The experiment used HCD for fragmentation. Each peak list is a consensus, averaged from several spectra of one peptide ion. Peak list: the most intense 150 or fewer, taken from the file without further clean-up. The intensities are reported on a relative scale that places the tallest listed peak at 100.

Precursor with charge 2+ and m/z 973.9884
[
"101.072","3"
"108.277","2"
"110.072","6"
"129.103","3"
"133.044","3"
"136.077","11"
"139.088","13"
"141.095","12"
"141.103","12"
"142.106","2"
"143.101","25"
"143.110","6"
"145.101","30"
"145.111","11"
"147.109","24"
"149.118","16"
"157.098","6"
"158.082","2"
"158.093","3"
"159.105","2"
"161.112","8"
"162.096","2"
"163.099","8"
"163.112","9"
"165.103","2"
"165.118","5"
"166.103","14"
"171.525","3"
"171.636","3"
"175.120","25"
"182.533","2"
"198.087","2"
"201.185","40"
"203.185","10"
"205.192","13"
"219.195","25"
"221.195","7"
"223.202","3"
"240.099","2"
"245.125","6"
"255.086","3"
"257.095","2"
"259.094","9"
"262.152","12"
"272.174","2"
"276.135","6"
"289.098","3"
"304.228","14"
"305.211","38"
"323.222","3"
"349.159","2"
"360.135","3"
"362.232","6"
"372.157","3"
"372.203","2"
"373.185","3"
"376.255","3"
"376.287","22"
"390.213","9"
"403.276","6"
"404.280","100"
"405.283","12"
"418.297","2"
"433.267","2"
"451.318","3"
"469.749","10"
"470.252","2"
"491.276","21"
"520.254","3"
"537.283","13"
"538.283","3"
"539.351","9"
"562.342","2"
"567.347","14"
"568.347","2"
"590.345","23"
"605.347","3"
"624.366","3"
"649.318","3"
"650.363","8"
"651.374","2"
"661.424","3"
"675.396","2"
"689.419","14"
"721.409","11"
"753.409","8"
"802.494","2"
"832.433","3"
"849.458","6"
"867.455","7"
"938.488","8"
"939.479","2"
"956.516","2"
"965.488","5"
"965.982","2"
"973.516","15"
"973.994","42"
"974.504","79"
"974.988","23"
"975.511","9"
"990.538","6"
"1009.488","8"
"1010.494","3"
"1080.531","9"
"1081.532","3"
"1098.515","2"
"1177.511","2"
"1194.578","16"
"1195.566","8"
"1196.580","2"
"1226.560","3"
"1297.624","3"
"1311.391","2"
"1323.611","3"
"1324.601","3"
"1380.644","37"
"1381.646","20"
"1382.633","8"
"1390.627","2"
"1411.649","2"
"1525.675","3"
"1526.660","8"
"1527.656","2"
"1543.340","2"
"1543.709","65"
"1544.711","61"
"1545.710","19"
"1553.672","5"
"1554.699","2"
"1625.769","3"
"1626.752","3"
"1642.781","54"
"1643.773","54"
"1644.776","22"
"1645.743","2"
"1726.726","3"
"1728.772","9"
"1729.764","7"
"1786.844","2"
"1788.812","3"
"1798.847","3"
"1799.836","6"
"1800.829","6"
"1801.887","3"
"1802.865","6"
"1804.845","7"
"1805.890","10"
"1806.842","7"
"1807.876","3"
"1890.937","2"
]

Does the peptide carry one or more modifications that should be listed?
Yes. Mods: an iTRAQ 8-plex tag on the N-terminus and carbamidomethylation on C7.

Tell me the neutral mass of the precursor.
The calculation (m/z − 1.00728) × 2 returns 1945.962 Da.

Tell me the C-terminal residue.
That is arginine (R).

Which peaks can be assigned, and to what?
101.07: imm. Q
133.04: imm. C(cam)
136.08: imm. Y
158.09: y1-NH3
175.12: y1
245.13: y2-NH3
262.15: y2
276.14: int. FQ
289.10: int. C[Carbamidomethyl]Q
305.21: cleaved tag
360.14: int. AC[Carbamidomethyl]Q
372.16: int. GENA
372.20: y3-H2O
373.19: y3-NH3
376.29: a1
390.21: y3
404.28: b1
405.28: b1 isotope
520.25: y4-NH3
537.28: y4
538.28: y4 isotope
539.35: a2
567.35: b2
568.35: b2 isotope
624.37: b3
650.36: y5
651.37: y5 isotope
721.41: y6
753.41: b4
832.43: y7-NH3
849.46: y7
867.46: b5
938.49: b6
939.48: b6 isotope
965.49: p-NH3^2+
965.98: p-NH3^2+ isotope
973.99: p^2+
974.50: p^2+ isotope
1009.49: y8
1010.49: y8 isotope
1080.53: y9
1081.53: y9 isotope
1098.52: b7
1194.58: y10
1195.57: y10 isotope
1196.58: y10 2nd isotope
1226.56: b8
1297.62: b9
1323.61: y11
1324.60: y11 isotope
1380.64: y12
1381.65: y12 isotope
1382.63: y12 2nd isotope
1525.68: y13-H2O
1526.66: y13-NH3
1527.66: y13-NH3 isotope
1543.71: y13
1544.71: y13 isotope
1545.71: y13 2nd isotope

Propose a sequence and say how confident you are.
- [iTRAQ8plex]-VYGENAC[Carbamidomethyl]QALFQSR 0.99

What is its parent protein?
Uncharacterized tRNA/rRNA methyltransferase YfiF (yfiF, P0AGJ5), residues 110 to 123.

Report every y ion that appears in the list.
y1, y2, y3, y4, y5, y6, y7, y8, y9, y10, y11, y12 and y13.